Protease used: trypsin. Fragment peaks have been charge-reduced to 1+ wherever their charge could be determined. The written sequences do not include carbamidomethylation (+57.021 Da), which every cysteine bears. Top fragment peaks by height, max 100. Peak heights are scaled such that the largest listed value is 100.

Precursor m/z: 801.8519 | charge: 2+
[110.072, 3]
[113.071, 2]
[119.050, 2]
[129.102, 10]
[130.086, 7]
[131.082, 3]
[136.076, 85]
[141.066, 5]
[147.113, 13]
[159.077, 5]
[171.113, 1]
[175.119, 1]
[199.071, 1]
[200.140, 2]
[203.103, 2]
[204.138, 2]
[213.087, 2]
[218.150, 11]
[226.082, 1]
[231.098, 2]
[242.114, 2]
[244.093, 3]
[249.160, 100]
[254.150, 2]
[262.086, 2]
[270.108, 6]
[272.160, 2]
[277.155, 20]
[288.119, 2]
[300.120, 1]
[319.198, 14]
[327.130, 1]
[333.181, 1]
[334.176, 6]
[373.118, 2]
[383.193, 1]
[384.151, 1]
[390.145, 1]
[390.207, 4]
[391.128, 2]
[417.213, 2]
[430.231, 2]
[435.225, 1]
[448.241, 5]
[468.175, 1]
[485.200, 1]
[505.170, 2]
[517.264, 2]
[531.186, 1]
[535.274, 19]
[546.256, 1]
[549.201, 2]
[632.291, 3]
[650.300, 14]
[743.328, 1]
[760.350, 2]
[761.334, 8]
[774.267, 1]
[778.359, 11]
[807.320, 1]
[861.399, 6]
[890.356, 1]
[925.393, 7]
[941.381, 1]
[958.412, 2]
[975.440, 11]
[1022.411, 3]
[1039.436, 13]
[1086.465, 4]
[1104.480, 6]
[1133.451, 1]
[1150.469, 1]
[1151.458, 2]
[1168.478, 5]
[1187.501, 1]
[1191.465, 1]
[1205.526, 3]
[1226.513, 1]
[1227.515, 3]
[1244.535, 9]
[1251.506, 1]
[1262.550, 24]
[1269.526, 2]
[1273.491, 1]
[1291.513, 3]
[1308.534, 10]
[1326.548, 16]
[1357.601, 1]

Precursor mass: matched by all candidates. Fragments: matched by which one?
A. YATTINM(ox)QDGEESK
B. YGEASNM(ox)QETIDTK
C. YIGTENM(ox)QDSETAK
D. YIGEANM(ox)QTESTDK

C fits best. Matching the b and y ions to the spectrum gives 1 for A, 1 for B, 15 for C and 5 for D.

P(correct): 99%
Fragment matches:
m/z 249.16: a2
m/z 136.08: immonium Y
m/z 1262.55: y12-CH4SO
m/z 277.16: b2
m/z 535.27: y5
m/z 1326.55: y12
m/z 319.20: y3
m/z 650.30: y6
m/z 147.11: y1
m/z 1039.44: y9
m/z 975.44: y9-CH4SO
m/z 218.15: y2
m/z 778.36: y7
m/z 129.10: y1-H2O
m/z 1308.53: y12-H2O
m/z 761.33: y7-NH3
m/z 925.39: y8
m/z 130.09: y1-NH3
m/z 1104.48: y10-CH4SO
m/z 861.40: y8-CH4SO
m/z 334.18: b3
m/z 270.11: internal GTE-H2O
m/z 141.07: internal GT-H2O
m/z 159.08: internal GT
m/z 1168.48: y10
m/z 448.24: y4
m/z 1205.53: y11-CH4SO
m/z 131.08: internal GT-CO
m/z 1022.41: y9-NH3
m/z 632.29: y6-H2O
m/z 244.09: internal EN
m/z 517.26: y5-H2O
m/z 231.10: internal TE
m/z 262.09: internal NM(ox)
m/z 373.12: internal ENM(ox)-H2O
m/z 1269.53: y11
m/z 203.10: internal TE-CO
m/z 200.14: y2-H2O
m/z 213.09: internal TE-H2O
m/z 288.12: internal GTE
m/z 254.15: internal IGT-H2O
m/z 391.13: internal ENM(ox)
m/z 760.35: y7-H2O
m/z 505.17: internal NM(ox)QD
m/z 1151.46: y10-NH3
m/z 272.16: internal IGT
m/z 417.21: b4-H2O
m/z 430.23: y4-H2O
m/z 171.11: internal IG
m/z 226.08: internal EN-H2O
m/z 1150.47: y10-H2O
m/z 546.26: b5-H2O
m/z 1251.51: y11-H2O
m/z 390.15: internal NM(ox)Q
m/z 435.23: b4